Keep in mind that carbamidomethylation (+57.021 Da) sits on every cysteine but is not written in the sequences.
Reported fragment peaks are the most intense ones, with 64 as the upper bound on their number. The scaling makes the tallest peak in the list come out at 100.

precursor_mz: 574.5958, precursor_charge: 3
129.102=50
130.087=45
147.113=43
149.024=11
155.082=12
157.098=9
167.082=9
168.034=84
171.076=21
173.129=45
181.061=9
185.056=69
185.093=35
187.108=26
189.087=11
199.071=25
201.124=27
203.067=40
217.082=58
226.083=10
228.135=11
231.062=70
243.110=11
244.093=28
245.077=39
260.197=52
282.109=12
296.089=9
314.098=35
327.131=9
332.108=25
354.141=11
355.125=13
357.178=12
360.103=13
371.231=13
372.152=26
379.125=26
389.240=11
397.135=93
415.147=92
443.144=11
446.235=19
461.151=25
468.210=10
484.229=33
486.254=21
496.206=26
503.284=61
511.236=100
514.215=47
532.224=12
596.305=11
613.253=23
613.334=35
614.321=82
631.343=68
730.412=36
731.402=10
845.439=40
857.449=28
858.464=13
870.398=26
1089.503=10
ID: DDTTVTDEDVQNELK
Est. probability: 99%
Modifications: none
Chemical formula: C69H112N18O33
Calculated mass: 1720.7639 Da
Precursor error: +1.0 ppm
Bonds covered: 11 of 14
Precursor neutral mass: 1720.766 Da
Residues whose order the peaks leave open: T4-V5, D7-E8
Peak labels:
129.102: y(1)-H2O
130.087: y(1)-NH3
147.113: y(1)
173.129: TV-CO internal
189.087: DT-CO internal
199.071: DT-H2O internal
201.124: TV internal
203.067: a(2)
217.082: DT internal
226.083: NE-H2O internal
228.135: VQ internal
231.062: b(2)
243.110: QN internal
244.093: NE internal
245.077: DE internal
260.197: y(2)
314.098: b(3)-H2O
332.108: b(3)
354.141: QNE-H2O internal
357.178: NEL internal
360.103: DED internal
371.231: y(3)-H2O
372.152: QNE internal
389.240: y(3)
415.147: b(4)-H2O
461.151: TDED internal
486.254: y(4)-NH3
503.284: y(4)
514.215: b(5)-H2O
532.224: b(5)
613.334: y(5)-H2O
614.321: y(5)-NH3
631.343: y(5)
730.412: y(6)
845.439: y(7)
1089.503: y(9)

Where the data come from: Sample organism: Bacillus subtilis. Experimental condition: extract: phosphopeptide enrichment. Cleavage enzyme: trypsin. MS used: TripleTOF 5600.